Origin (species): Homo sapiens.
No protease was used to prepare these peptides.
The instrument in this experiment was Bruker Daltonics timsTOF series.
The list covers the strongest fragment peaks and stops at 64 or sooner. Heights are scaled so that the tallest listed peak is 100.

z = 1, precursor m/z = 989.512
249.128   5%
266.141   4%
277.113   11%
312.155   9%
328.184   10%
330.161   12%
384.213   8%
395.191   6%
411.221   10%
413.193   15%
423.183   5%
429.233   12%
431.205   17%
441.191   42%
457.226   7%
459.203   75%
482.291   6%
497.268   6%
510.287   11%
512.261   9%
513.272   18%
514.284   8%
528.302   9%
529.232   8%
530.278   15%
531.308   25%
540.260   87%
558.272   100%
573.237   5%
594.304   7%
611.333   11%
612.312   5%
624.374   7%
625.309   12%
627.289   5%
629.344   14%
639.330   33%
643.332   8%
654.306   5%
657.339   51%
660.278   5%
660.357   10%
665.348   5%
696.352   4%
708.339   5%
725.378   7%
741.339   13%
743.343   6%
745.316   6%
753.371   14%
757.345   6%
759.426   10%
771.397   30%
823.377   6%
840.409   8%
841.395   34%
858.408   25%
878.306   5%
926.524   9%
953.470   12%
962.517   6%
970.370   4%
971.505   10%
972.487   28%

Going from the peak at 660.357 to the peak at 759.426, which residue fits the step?
gap=99.069; residue=valine (V); residue mass=99.068

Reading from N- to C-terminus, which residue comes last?
L/I (leucine or isoleucine).

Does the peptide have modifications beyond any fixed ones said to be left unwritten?
No, none to report.

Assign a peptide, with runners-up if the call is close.
ETVEVVNSL
How sure: 99%

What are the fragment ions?
558.272  b5
540.260  b5-H2O
459.203  b4
657.339  b6
441.191  b4-H2O
841.395  b8-NH3
639.330  b6-H2O
771.397  b7
972.487  parent-NH3
858.408  b8
531.308  y5
431.205  a4
530.278  a5
753.371  b7-H2O
629.344  a6
429.233  int TVEV
330.161  b3
328.184  int VEV
971.505  parent-H2O
759.426  y7
660.357  y6
840.409  b8-H2O
514.284  y5-NH3
643.332  y6-NH3